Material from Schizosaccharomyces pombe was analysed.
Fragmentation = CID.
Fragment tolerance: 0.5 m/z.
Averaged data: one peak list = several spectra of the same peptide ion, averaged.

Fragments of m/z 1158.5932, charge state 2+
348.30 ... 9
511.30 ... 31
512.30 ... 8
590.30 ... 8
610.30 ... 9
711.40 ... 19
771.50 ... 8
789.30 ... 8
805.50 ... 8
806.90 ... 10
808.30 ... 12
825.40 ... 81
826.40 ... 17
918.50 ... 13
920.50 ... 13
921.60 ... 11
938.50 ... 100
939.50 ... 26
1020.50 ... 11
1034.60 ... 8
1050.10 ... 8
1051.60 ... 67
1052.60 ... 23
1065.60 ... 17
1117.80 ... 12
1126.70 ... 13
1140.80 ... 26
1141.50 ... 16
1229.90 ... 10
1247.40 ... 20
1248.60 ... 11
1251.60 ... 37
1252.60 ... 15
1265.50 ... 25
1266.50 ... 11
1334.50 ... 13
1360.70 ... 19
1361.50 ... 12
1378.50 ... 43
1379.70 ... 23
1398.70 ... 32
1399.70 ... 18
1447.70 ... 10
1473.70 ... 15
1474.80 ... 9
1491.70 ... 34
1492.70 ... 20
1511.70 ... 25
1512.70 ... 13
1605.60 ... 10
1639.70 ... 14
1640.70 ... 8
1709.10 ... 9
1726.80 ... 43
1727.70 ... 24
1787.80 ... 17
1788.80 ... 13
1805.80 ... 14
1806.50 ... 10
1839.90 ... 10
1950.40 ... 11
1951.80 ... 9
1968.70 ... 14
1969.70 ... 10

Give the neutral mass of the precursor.
Applying (m/z − 1.00728) × 2 yields 2315.172 Da.

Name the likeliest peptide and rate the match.
FEAEISQLM[Oxidation]SLIINTVYSNK - confident

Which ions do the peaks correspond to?
511.30 -> y4, 610.30 -> y5, 711.40 -> y6, 825.40 -> y7, 938.50 -> y8, 1051.60 -> y9, 1251.60 -> y11, 1398.70 -> y12, 1511.70 -> y13, 1639.70 -> y14, 1726.80 -> y15, 1839.90 -> y16, 1020.50 -> y18 2+, 590.30 -> b5, 805.50 -> b7, 918.50 -> b8, 1065.60 -> b9, 1265.50 -> b11, 1378.50 -> b12, 1491.70 -> b13, 1605.60 -> b14, 1805.80 -> b16, 808.30 -> y7-NH3, 1034.60 -> y9-NH3, 1360.70 -> b12-H2O, 1473.70 -> b13-H2O, 1787.80 -> b16-H2O, 348.30 -> y3 or b3, 920.50 -> y8-H2O or y16 2+, 1951.80 -> b17-NH3 or y17-NH3, 512.30 -> y4 iso1, 826.40 -> y7 iso1, 939.50 -> y8 iso1, 1052.60 -> y9 iso1, 1252.60 -> y11 iso1, 1266.50 -> b11 iso1, 1361.50 -> b12-H2O iso1, 1379.70 -> b12 iso1, 1399.70 -> y12 iso1, 1474.80 -> b13-H2O iso1, 1492.70 -> b13 iso1, 1512.70 -> y13 iso1, 1640.70 -> y14 iso1, 1727.70 -> y15 iso1, 1788.80 -> b16-H2O iso1

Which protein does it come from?
Heat shock protein 90 homolog (swo1, P41887), residues 9 to 28.

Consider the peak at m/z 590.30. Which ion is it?
m/z 590.30 is identified as b5, representing the first 5 residues (FEAEI), charge 1+.

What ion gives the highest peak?
The peak at m/z 938.50 is y8: the last 8 residues (INTVYSNK), charge 1+.